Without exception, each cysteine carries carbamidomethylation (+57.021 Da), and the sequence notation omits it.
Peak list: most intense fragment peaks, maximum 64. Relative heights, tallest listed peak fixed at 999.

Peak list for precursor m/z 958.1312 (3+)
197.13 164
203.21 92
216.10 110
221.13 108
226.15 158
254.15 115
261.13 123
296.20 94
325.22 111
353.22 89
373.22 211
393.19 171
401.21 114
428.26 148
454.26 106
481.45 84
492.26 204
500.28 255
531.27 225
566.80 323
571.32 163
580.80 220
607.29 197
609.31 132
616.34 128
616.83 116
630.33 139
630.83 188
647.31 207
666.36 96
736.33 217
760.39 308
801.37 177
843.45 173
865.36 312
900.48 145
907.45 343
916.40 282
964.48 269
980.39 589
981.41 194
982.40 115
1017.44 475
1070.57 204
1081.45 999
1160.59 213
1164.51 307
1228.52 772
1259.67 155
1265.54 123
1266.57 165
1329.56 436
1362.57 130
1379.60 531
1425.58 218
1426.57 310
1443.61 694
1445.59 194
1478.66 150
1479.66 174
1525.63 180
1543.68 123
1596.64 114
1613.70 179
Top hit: LM[Oxidation]KEEIFGPVVAVNTFTDEEDVM[Oxidation]AR (confidence 99%)
PTMs: oxidation on M2 and oxidation on M23
Molecular formula: C125H198N30O43S2
Bond coverage: 18 of 24
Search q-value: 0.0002
Precursor neutral mass: 2871.372 Da
Residues the ladder does not order: L1-M2, K3-E5, A12-V13, M23-R25
Ion assignments: 393.19 y3 +M[Oxidation]AR, 492.26 y4 +V, 607.29 y5 +D, 736.33 y6 +E, 865.36 y7 +E, 980.39 y8 +D, 1081.45 y9 +T, 1228.52 y10 +F, 1329.56 y11 +T, 1443.61 y12 +N, 1613.70 y14 +AV, 261.13 b2 +LM[Oxidation], 647.31 b5 +KEE, 760.39 b6 +I, 907.45 b7 +F, 964.48 b8 +G, 531.27 b9 2+ +P, 1160.59 b10 +V, 580.80 b10 2+, 1259.67 b11 +V, 630.33 b11 2+, 428.26 y4-CH4SO, 801.37 y7-CH4SO, 916.40 y8-CH4SO, 1017.44 y9-CH4SO, 1164.51 y10-CH4SO, 1379.60 y12-CH4SO, 1425.58 y12-H2O, 1426.57 y12-NH3, 1478.66 y13-CH4SO, 1525.63 y13-NH3, 197.13 b2-CH4SO, 454.26 b4-CH4SO, 843.45 b7-CH4SO, 900.48 b8-CH4SO, 216.10 int(NT), 254.15 int(GPV), 296.20 int(PVV), 353.22 int(GPVV), 401.21 int(FGPV), 630.83 b11 2+ isotope, 1479.66 y13-CH4SO isotope

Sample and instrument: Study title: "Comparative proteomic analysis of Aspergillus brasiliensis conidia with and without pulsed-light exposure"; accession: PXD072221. The sample derives from Aspergillus brasiliensis CBS 101740. Cleavage enzyme: trypsin. For these measurements the instrument was Q Exactive HF.